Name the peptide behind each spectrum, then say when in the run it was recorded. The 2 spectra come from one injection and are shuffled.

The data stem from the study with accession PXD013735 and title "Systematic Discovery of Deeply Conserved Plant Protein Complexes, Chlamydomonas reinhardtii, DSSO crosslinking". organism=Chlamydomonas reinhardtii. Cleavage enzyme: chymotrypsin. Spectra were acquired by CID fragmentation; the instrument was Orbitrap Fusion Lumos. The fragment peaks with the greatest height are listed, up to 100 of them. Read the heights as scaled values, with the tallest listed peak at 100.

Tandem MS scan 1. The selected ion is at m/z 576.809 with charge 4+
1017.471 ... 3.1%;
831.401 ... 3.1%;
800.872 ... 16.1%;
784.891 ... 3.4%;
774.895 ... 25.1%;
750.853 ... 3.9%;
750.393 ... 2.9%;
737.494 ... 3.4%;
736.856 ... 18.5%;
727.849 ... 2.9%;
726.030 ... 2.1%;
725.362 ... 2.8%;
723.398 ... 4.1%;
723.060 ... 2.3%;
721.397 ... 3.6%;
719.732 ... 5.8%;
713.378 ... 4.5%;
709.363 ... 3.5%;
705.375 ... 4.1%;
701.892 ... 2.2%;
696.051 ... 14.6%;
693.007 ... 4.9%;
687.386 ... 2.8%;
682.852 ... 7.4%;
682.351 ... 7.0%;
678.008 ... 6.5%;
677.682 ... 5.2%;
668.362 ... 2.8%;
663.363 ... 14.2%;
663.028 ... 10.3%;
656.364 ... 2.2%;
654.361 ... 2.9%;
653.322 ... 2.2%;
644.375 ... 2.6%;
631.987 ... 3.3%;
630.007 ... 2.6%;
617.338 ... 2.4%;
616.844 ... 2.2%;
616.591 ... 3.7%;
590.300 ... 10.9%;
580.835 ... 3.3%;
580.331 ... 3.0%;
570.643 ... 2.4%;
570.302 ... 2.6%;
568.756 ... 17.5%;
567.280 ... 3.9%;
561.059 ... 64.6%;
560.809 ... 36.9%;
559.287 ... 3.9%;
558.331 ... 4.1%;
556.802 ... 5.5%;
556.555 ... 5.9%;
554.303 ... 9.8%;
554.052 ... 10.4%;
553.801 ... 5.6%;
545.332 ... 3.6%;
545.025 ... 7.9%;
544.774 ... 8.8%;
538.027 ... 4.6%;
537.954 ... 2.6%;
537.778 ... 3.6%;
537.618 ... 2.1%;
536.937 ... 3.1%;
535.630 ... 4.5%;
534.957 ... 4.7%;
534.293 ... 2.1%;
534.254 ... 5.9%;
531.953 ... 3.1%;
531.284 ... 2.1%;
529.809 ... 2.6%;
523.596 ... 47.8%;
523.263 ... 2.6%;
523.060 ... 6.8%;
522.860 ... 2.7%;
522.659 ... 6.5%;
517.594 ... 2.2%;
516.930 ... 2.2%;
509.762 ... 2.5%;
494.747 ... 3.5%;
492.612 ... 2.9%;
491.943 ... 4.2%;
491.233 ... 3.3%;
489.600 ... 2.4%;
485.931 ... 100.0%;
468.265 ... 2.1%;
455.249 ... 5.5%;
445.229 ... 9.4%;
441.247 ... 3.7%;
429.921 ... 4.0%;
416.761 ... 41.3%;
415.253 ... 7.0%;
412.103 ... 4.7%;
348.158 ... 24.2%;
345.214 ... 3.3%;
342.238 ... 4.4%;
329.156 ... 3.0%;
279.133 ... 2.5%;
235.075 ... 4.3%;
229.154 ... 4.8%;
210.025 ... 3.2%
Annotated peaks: y6++ (416.761), y8++ (529.809), y9++ (580.331), y10++ (644.375), y10+++ (429.921), y11++ (701.892), y11+++ (468.265), y12+++ (491.943), y13+++ (534.957), y15+++ (630.007), y16+++ (663.028), y17+++ (696.051), y18+++ (719.732), b7 (831.401), b9 (1017.471), b13++ (736.856), b13-H2O++ (727.849), b14-NH3++ (784.891), prec-CH4SO++++ (560.809), prec-CH4SO++++ isotope (561.059), y9++ isotope (580.835), y16+++ isotope (663.363)
Best candidate: M(+15.99)AVVREEADKTPELRQRLF
Estimated confidence: high
Retention time: 39.3 min

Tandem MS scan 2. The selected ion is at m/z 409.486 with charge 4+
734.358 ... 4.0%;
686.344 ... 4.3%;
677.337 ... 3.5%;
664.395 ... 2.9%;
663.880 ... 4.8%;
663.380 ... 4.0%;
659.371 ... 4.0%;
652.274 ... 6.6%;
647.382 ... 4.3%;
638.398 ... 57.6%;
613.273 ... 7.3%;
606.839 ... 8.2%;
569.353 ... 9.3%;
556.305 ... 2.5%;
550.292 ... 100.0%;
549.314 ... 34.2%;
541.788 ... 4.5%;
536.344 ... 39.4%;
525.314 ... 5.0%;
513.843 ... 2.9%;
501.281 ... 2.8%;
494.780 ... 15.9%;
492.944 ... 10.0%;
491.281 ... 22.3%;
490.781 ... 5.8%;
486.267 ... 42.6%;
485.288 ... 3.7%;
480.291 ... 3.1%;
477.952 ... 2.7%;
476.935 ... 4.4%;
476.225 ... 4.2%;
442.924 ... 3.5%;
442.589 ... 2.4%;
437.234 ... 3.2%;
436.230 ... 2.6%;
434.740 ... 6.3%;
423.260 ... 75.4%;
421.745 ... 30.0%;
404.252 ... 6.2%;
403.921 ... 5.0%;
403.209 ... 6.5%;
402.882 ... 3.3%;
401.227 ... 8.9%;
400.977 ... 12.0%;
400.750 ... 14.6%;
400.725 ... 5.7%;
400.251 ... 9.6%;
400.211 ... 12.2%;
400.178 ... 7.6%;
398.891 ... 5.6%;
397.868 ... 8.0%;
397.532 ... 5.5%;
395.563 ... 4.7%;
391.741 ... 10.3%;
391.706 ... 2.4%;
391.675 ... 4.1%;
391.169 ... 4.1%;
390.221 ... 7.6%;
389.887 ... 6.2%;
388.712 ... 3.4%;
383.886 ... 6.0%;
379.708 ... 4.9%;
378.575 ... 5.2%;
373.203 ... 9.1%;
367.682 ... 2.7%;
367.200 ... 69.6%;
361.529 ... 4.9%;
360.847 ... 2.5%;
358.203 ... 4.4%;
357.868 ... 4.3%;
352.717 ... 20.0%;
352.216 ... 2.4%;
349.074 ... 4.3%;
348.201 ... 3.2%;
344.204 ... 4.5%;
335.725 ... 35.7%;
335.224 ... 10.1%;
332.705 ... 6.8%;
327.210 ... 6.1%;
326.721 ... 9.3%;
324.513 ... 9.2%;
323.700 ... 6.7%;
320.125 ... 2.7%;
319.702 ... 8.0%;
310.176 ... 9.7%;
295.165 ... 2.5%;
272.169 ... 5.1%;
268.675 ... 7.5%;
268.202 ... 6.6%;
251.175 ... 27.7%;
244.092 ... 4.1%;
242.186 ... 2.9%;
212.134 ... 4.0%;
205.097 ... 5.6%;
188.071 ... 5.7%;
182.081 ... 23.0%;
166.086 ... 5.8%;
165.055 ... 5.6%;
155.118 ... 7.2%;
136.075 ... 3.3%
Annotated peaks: y1 (182.081), y2 (310.176), y3 (423.260), y3++ (212.134), y4 (536.344), y4++ (268.675), y5++ (332.705), b7++ (421.745), b8++ (486.267), b8+++ (324.513), b9++ (550.292), b9+++ (367.200), b10++ (606.839), b11++ (663.380), b11+++ (442.589), b12+++ (485.288), y5-NH3 (647.382), y6-NH3++ (388.712), b9-NH3++ (541.788), int(IK) (242.186), imm(Y) (136.075), b11+++ isotope (442.924), b11++ isotope (663.880)
Best candidate: LRERSTVEQLIKY
Estimated confidence: high
Retention time: 40.1 min